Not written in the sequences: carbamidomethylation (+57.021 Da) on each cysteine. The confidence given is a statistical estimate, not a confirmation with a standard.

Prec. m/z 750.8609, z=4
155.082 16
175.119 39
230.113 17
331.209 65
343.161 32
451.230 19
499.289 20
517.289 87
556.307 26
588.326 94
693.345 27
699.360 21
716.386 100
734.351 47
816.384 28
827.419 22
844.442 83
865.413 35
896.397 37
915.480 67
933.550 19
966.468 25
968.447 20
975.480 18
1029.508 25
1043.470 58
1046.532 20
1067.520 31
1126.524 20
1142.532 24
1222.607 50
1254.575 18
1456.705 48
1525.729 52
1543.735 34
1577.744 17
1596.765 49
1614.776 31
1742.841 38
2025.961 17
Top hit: ASTTKPDDLGVHYASAQNNDAQQAWGVR - 99%
Mods: none; Precursor mass error: +0.8 ppm; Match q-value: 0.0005; Neutral mass: 2999.414 Da
Annotated peaks: 175.119 = y1, 331.209 = y3, 517.289 = y4, 588.326 = y5, 716.386 = y6, 844.442 = y7, 915.480 = y8, 1222.607 = b12, 693.345 = b13++, 1456.705 = b14, 1543.735 = b15, 1614.776 = b16, 1742.841 = b17, 1043.470 = b20++, 699.360 = y6-NH3, 827.419 = y7-NH3, 343.161 = b4-H2O, 1525.729 = b15-H2O, 1596.765 = b16-H2O, 230.113 = ASA internal

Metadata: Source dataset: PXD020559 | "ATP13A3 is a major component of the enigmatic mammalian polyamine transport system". This sample is of Cricetulus griseus origin. Experimental condition: strain: CHO cells; material: cells; extract: membrane fraction. Proteins were subjected to digestion with trypsin. For these measurements the instrument was Q Exactive HF. Note that fragments of known charge are reported as if singly charged.